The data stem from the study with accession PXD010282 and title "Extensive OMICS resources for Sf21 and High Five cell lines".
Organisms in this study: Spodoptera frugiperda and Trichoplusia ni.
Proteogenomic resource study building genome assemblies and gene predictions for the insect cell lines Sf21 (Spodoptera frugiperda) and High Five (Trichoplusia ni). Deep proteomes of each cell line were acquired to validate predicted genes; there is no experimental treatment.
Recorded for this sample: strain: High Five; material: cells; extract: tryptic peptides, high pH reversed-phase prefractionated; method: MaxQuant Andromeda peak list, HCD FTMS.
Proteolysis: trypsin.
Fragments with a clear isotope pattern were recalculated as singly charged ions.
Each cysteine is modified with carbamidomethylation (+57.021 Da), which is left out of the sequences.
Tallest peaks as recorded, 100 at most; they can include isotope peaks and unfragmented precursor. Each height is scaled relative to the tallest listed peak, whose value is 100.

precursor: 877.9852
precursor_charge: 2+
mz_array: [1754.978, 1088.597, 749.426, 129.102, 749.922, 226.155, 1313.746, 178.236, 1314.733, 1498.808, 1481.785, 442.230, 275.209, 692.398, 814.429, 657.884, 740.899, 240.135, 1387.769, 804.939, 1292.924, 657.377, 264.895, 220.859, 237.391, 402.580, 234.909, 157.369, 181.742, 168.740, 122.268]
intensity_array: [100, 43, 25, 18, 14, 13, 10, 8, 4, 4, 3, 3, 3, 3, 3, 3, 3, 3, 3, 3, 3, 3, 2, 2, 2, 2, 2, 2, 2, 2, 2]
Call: KEPSPKPVAESSSGVKK 90%
Modifications: none | Theoretical neutral mass: 1753.9574 Da | Precursor error: -0.9 ppm | Species: Trichoplusia ni | Order not fixed by the main ion series: K1-E2, P3-S4, P5-K6, P7-E10, S11-V15
What each peak is: 129.10 -> y1-18; 240.14 -> b2-18; 275.21 -> y2; 442.23 -> b4; 657.38 -> y13^2+; 657.88 -> y13^2+ 13C; 692.40 -> y7; 749.43 -> y15^2+; 749.92 -> y15^2+ 13C; 804.94 -> b16^2+; 1088.60 -> y11; 1313.75 -> y13; 1754.98 -> precursor